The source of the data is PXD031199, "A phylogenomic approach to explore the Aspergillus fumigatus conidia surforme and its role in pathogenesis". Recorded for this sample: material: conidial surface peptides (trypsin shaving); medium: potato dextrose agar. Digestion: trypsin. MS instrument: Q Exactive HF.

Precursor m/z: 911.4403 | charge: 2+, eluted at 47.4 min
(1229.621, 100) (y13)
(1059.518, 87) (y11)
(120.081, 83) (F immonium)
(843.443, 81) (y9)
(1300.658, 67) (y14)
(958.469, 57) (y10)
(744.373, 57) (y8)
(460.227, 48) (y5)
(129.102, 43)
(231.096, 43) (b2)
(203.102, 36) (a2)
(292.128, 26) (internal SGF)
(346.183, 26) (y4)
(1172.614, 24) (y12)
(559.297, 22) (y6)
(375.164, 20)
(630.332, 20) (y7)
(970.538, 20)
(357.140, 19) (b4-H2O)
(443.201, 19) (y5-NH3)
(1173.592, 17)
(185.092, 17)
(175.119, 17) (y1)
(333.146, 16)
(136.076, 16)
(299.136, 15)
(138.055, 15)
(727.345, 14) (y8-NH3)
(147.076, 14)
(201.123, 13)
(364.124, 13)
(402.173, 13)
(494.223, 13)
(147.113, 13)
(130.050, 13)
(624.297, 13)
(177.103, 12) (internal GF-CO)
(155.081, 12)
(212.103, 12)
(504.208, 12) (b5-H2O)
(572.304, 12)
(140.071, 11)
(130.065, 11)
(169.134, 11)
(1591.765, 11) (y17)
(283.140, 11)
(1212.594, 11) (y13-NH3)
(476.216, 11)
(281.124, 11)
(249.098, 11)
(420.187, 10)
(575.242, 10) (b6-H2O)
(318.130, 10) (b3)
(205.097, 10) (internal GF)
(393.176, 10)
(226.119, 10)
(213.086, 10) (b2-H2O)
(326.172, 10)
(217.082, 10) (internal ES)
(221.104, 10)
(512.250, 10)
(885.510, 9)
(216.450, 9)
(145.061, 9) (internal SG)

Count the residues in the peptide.
19 residues long.

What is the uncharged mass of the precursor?
The expression (m/z − 1.00728) × 2 evaluates to 1820.866 Da.

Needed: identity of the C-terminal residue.
R = arginine.

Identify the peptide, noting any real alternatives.
TESGFAGLTN(deam)VNAVNGGGR
Certainty: 99%

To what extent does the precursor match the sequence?
m/z (calc) = 911.4399; error = +0.4 ppm.

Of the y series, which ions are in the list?
y1, y4, y5, y6, y7, y8, y9, y10, y11, y12, y13, y14 and y17.

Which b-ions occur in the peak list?
b2 and b3.